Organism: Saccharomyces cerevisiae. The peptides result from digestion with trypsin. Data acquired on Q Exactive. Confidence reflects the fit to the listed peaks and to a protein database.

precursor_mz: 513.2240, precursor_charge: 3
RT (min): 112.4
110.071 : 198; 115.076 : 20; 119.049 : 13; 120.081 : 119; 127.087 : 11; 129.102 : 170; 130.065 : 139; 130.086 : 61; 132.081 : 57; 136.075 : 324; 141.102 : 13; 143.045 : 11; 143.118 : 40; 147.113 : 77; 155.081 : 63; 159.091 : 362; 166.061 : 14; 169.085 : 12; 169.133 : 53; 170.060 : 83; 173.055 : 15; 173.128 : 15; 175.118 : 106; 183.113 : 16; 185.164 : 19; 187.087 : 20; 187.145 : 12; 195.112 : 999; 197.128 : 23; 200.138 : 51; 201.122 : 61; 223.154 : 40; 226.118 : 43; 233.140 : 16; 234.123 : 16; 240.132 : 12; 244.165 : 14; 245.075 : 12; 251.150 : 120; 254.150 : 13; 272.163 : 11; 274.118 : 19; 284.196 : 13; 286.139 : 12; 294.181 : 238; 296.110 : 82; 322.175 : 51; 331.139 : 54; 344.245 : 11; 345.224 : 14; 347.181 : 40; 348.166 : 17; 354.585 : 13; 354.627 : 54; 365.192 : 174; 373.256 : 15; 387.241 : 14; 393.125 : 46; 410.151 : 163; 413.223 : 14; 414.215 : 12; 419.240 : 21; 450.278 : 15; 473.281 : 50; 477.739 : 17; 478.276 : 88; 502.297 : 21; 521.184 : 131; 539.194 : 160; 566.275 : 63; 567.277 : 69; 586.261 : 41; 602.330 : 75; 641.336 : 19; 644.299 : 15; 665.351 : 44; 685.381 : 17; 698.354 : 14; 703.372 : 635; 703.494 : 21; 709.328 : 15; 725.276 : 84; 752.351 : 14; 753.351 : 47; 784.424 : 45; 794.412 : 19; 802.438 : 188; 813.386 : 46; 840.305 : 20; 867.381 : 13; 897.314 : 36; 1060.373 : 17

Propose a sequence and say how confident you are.
- NLHLYGDWENC(+45.99)K [99%]

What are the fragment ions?
110.071 is H immonium; 129.102 is y1-H2O; 130.086 is y1-NH3; 136.075 is Y immonium; 147.113 is y1; 159.091 is W immonium; 200.138 is a2; 296.110 is y2; 347.181 is b3-H2O; 348.166 is b3-NH3; 354.627 is y5-NH3^2; 365.192 is b3; 393.125 is y3-NH3; 410.151 is y3; 414.215 is int(HLY); 450.278 is a4; 478.276 is b4; 521.184 is y4-H2O; 539.194 is y4; 641.336 is b5; 698.354 is b6; 725.276 is y5; 813.386 is b7; 840.305 is y6; 897.314 is y7; 1060.373 is y8

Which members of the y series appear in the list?
y1, y2, y3, y4, y5, y6, y7 and y8.

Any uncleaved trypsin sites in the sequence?
No missed cleavages.

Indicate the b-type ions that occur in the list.
b3, b4, b5, b6 and b7.